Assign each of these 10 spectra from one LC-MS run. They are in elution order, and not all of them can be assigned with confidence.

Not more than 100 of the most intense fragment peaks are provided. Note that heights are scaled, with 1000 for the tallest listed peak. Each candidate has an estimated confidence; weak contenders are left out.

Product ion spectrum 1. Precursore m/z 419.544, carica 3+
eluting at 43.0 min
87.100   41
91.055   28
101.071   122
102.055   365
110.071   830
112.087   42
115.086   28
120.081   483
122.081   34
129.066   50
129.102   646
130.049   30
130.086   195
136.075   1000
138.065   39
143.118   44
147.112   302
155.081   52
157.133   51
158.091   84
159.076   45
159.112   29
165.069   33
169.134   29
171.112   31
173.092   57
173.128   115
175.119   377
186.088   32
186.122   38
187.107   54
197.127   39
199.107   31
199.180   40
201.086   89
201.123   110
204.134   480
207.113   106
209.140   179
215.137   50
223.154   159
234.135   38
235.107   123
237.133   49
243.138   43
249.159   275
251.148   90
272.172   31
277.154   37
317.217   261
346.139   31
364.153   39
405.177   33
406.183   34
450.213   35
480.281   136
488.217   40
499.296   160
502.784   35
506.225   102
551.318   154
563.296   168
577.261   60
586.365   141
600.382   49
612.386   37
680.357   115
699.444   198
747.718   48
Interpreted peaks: y1 (147.112); y2 (204.134); y3 (317.217); y3 2+ (159.112); y4 (480.281); y5 (551.318); y6 (680.357); b3 (405.177); b4 (506.225); b5 (577.261); y1-H2O (129.102); y1-NH3 (130.086); y2-H2O (186.122); y2-NH3 (187.107); b4-H2O (488.217); imm E (102.055); imm Y (136.075)
Possible identities: {"M[Oxidation]KETAEAYLGK": "uncertain", "M[Oxidation]KD[Methyl]TAEAYLGK": "outside chance", "M[Oxidation]K[Methyl]DTAEAYLGK": "outside chance"}

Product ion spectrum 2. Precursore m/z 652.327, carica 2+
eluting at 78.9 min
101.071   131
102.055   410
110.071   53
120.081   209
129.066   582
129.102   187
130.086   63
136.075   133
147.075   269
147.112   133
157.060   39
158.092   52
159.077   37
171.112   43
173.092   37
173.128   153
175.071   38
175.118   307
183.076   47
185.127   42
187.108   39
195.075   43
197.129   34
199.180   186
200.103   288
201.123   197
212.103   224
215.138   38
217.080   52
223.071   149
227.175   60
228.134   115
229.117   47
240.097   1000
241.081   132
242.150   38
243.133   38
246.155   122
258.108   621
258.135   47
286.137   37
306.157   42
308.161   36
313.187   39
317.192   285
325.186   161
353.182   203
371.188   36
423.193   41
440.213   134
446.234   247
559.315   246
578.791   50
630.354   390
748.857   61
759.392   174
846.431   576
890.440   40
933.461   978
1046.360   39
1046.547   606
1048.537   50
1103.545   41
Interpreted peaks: y2 (246.155); y3 (317.192); y4 (446.234); y5 (559.315); y6 (630.354); y7 (759.392); y8 (846.431); y9 (933.461); y10 (1046.547); b2 (258.108); b3 (371.188); y11-H2O 2+ (578.791); b2-H2O (240.097); b2-NH3 (241.081); b3-H2O (353.182); b4-H2O (440.213); a1 (102.055); int. AG (129.066); int. SS-CO (147.075); int. SS-H2O (157.060); int. LS-CO (173.128); int. SS (175.071); int. AI (185.127); int. LS (201.123); int. IE-CO (215.138); int. SE (217.080); int. QL (242.150); int. IE (243.133); imm Q (101.071)
Possible identities: {"EQLSSEAIEAGR[Methyl]": "outside chance", "EQLSSEALEAGR[Methyl]": "outside chance", "EQLSSEAIE[Methyl]AGR": "outside chance"}

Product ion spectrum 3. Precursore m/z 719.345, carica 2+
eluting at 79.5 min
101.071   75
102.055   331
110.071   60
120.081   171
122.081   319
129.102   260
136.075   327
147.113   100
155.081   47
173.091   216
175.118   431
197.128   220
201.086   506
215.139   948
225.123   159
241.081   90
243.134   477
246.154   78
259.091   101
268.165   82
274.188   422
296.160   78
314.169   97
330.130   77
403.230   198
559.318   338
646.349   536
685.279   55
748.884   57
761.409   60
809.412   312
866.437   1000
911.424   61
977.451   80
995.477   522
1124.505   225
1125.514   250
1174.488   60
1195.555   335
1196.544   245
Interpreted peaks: none
Possible identities: unidentified

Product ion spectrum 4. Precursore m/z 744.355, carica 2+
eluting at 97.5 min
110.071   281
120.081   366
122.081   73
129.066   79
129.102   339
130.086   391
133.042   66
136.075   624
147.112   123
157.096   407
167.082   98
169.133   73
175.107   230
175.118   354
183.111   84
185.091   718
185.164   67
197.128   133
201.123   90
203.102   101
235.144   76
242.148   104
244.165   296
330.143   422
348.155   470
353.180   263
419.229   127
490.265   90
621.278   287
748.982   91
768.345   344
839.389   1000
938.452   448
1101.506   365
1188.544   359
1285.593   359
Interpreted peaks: none
Possible identities: unidentified

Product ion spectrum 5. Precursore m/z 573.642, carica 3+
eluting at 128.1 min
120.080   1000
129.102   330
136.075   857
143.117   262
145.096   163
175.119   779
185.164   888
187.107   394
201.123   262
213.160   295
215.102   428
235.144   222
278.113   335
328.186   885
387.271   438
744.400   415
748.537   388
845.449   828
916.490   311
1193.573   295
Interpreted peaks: y1 (175.119); y3 (387.271); y7 (845.449); y8 (916.490); b2 (213.160); b3 (328.186); a2 (185.164); int. DV-CO (187.107); int. DV (215.102); int. YN (278.113); imm Y (136.075)
Possible identities: {"VLDVVYNASNNE[Methyl]LVR": "uncertain"}

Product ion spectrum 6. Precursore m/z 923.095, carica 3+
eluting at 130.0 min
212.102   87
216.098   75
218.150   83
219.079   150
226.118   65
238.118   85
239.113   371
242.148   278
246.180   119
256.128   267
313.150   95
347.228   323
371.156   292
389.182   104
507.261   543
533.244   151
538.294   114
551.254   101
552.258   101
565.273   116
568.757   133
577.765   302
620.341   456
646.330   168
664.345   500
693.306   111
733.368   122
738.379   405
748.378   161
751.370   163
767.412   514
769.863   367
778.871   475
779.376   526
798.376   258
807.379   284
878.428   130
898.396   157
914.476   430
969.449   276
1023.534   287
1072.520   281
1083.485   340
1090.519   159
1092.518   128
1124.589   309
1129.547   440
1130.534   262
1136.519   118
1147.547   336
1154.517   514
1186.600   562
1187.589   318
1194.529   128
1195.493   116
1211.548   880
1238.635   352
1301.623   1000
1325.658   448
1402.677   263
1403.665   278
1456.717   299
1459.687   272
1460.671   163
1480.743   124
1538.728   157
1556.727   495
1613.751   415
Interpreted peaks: y2 (246.180); y3 (347.228); y4 (507.261); y5 (620.341); y6 (767.412); y7 (914.476); y10 (1186.600); y11 (1301.623); y12 (1402.677); y13 (1459.687); y14 (1556.727); y14 2+ (778.871); y15 (1613.751); y15 2+ (807.379); b2 (239.113); b6 (551.254); b7 (664.345); b8 (751.370); b9 (898.396); b10 (969.449); b11 (1083.485); b12 (1154.517); b12 2+ (577.765); b13 (1211.548); y14-H2O (1538.728); y14-H2O 2+ (769.863); y15-H2O 2+ (798.376); b6-H2O (533.244); b7-H2O (646.330); b8-H2O (733.368); b12-CH4SO (1090.519); b12-H2O (1136.519); b12-H2O 2+ (568.757); b13-CH4SO (1147.547); b13-NH3 (1194.529); int. GPG (212.102); int. SQ (216.098); int. M[Oxidation]A (219.079); int. AGP (226.118); int. TGP-H2O (238.118); int. TGP (256.128); int. TGPG (313.150); int. PGTN[Deamidated] (371.156); y14 2+ iso1 (779.376)
Possible identities: {"HTGPGTLSM[Oxidation]ANAGPGTN[Deamidated]GSQFFLC[Carbamidomethyl]TVK": "probable", "HTGPGTLSM[Oxidation]ANAGPGTNGSQ[Deamidated]FFLC[Carbamidomethyl]TVK": "outside chance"}
Same sequence; the site is what is uncertain.

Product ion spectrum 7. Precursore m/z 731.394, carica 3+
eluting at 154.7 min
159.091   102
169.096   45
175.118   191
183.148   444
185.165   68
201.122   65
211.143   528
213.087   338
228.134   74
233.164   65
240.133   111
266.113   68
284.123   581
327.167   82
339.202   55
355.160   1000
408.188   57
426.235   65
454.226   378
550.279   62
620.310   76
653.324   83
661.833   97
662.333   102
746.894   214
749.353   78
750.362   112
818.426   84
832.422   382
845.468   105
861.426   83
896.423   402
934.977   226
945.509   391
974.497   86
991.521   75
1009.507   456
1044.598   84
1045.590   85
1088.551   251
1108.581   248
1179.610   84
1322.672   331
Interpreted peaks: y1 (175.118); y7 (845.468); y8 (974.497); y9 (1088.551); y11 (1322.672); y11 2+ (661.833); y13 2+ (746.894); y16 2+ (861.426); y17 2+ (934.977); y18 2+ (991.521); b2 (211.143); y11-NH3 2+ (653.324); a2 (183.148); int. AGLP (339.202); y11 2+ iso1 (662.333)
Possible identities: {"IPLFSAAGLPHNEIAAQIC[Propionamide]R": "outside chance", "IPIFSAAGLPHNEIAAQIC[Propionamide]R": "outside chance"}
I/L variants: identical fragment masses.

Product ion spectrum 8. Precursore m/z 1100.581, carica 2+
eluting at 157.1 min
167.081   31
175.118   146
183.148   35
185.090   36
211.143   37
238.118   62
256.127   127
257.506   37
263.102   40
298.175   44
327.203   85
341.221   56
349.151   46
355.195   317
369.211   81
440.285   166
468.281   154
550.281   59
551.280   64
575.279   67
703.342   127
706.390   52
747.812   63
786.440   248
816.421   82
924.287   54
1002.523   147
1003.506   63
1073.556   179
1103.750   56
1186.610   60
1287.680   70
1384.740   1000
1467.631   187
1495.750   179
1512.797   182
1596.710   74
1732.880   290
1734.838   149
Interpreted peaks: y1 (175.118); y7 (786.440); y9 (1002.523); y10 (1073.556); y12 (1287.680); y13 (1384.740); y14 (1512.797); y16 (1732.880); b2 (211.143); b3 (298.175); b4 (369.211); b5 (468.281); b8 (816.421); y14-NH3 (1495.750); a2 (183.148); a5 (440.285); int. PS-H2O (167.081); int. PS (185.090); int. PSA-H2O (238.118); int. PSA (256.127); int. GYQ (349.151); int. PSAV (355.195); int. PSAVGY (575.279)
Possible identities: {"IPSAVGYQPTLATDLGGLQE[Methyl]R": "favoured"}

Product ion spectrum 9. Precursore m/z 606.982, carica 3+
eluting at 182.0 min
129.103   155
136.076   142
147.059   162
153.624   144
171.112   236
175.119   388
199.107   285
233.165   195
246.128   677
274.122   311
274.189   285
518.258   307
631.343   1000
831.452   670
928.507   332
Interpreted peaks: none
Possible identities: no confident match

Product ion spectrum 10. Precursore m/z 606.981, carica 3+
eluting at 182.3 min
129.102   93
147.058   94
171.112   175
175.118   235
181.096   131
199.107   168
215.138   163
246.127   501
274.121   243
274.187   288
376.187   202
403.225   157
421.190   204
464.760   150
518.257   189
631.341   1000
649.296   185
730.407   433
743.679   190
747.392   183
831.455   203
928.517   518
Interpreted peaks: y1 (175.118); y2 (274.187); y3 (403.225); y4 (518.257); y5 (631.341); y6 (730.407); y7 (831.455); y8 (928.517); y8 2+ (464.760); b2 (274.121); b3 (421.190); b5 (649.296); a1 (147.058); a2 (246.127); int. PT-CO (171.112); int. PT-H2O (181.096); int. PT (199.107); int. FLD (376.187)
Possible identities: {"C[Propionamide]VFLDLEPTVIDEVR": "favoured"}

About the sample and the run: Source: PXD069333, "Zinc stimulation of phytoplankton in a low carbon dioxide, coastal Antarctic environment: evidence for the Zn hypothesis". The sample: organism: marine phytoplankton community (marine metagenome); material: seawater particulate biomass on GFF filter; setting: coastal Antarctic surface ocean, shipboard incubation; treatment: zinc. enzyme=trypsin. Data acquired on Orbitrap Fusion.